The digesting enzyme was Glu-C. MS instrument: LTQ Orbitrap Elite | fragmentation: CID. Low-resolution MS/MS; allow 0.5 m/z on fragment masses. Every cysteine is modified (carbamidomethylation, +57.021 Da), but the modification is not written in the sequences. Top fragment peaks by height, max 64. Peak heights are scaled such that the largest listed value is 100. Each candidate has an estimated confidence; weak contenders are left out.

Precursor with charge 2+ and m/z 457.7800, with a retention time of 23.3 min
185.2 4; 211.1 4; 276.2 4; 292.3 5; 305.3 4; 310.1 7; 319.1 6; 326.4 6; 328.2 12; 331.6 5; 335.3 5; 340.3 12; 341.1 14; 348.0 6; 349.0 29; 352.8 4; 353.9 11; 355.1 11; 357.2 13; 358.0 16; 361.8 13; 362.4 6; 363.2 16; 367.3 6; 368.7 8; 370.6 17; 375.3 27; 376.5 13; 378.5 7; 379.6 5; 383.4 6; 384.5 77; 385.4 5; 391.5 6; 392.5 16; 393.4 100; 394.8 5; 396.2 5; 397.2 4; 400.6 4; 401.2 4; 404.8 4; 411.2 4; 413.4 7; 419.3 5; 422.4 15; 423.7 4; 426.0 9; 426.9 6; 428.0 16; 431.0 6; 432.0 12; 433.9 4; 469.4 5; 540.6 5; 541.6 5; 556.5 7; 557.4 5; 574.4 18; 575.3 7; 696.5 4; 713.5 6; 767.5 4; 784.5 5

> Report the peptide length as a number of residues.
It has 8 residues.

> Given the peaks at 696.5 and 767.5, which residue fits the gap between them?
It works out to 71.0, which fits alanine (A) (residue mass 71.0).

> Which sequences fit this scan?
LARKARAE
Probability correct: 99%

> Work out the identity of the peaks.
185.2 is b2, 341.1 is b3, 349.0 is b6^2, 375.3 is y3, 384.5 is b7^2, 469.4 is b4, 574.4 is y5, 575.3 is y5+i, 696.5 is b6, 767.5 is b7, 784.5 is y7-17

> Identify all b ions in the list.
b2, b3, b4, b6 and b7.